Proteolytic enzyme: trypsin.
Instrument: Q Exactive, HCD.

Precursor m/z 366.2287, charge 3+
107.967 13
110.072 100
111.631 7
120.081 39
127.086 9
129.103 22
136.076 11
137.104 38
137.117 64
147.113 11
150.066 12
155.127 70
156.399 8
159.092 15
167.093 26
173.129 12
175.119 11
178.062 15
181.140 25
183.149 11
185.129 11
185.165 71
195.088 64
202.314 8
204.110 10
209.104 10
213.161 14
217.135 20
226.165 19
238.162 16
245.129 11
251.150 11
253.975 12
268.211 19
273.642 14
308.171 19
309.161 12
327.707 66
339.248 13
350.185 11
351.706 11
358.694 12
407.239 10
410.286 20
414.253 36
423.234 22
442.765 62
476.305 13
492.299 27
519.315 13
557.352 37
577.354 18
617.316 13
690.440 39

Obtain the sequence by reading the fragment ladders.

Precursor: m/z 366.2287; charge: 3+; neutral mass: 1095.664 Da.

y ladder, starting at 19.018 for water plus a proton, read from the C-terminus:
y1 155.127: +136.109 = K(+8.01)
y2 268.211: +113.084 = L/I
y3 339.248: +71.037 = A
y4 476.305: +137.057 = H
y5 577.354: +101.049 = T
y6 690.440: +113.086 = L/I
Step from the final y ion to the whole peptide (MH+): 406.23 = residues not identified by this step

b series, reading in from the N-terminus, initial value a proton (1.007):
b2 213.161: +212.154 = a gap that could be L/I + V
b4 407.239: +194.078 = a gap that could be G + H

Reading, N- to C-terminus: <gap 212.154><gap 194.078>LTHALK[Label:13C(6)15N(2)] (unresolved stretches are given as masses). Leu and Ile weigh the same, so both are written L.

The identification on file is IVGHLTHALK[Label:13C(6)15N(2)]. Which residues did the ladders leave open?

- IV: calculated 212.152, observed 212.154
- GH: calculated 194.080, observed 194.078
Whole peptide: calculated 1095.664 Da, measured 1095.664.

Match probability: 0.99
Annotation: immonium H 110.072, y1-H2O 137.117, y1 155.127, a2 185.165, b2 213.161, y2 268.211, internal GHL 308.171, y3 339.248, b4 407.239, y7 2+ 414.253, internal LTHA 423.234, y8 2+ 442.765, y4 476.305, y9 2+ 492.299, y5 577.354, y6 690.440